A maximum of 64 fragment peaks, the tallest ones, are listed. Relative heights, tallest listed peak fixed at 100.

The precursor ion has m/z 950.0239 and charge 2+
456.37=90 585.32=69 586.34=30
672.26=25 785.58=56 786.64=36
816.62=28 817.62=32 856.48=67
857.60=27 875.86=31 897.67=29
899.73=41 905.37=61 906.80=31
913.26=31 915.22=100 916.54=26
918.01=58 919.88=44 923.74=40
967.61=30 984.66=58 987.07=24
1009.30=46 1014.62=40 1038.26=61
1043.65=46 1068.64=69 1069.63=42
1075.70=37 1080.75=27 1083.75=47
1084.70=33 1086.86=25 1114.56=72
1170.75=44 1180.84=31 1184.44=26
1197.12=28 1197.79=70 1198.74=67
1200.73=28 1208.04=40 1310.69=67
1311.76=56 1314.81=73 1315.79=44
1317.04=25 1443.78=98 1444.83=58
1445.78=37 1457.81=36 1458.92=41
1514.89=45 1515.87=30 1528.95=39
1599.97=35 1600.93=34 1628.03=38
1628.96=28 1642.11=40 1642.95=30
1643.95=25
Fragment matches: {"456.37": "y4", "585.32": "y5 +E", "785.58": "y7 +AE", "856.48": "y8 +A", "984.66": "y9 +Q", "1083.75": "y10 +V", "1197.79": "y11 +N", "1310.69": "y12 +L", "1457.81": "y13 +F", "1528.95": "y14 +A", "1642.11": "y15 +L", "899.73": "y16 2+ +R", "816.62": "b7", "1043.65": "b9 +VQ", "1114.56": "b10 +A", "1314.81": "b12 +AE", "1443.78": "b13 +E", "1514.89": "b14 +A", "1628.03": "b15 +L", "967.61": "y9-NH3", "897.67": "b8-H2O", "586.34": "y5 M+1", "786.64": "y7 M+1", "857.60": "y8 M+1", "1084.70": "y10 M+1", "1311.76": "y12 M+1", "1315.79": "b12 M+1", "1444.83": "b13 M+1", "1515.87": "b14 M+1", "1628.96": "b15 M+1", "1642.95": "y15 M+1"}
What it could be:
1. TRLAFLNVQAAEEALPR, probability 99%
Modified residues: none
Precursor mass error: -2.2 ppm
Explained intensity: 53%
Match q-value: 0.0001
Protein: Glycerol-3-phosphate dehydrogenase (GPD2, F1NCA2)
Protein positions: 556-572
Organism: Gallus gallus

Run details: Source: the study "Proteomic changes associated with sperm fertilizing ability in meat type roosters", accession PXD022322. Taxonomy: Gallus gallus. Sample conditions: material: spermatozoa. Digest: trypsin. MS/MS acquired on LTQ Orbitrap Velos. Fragments were measured at unit resolution, so match them within 0.5 m/z.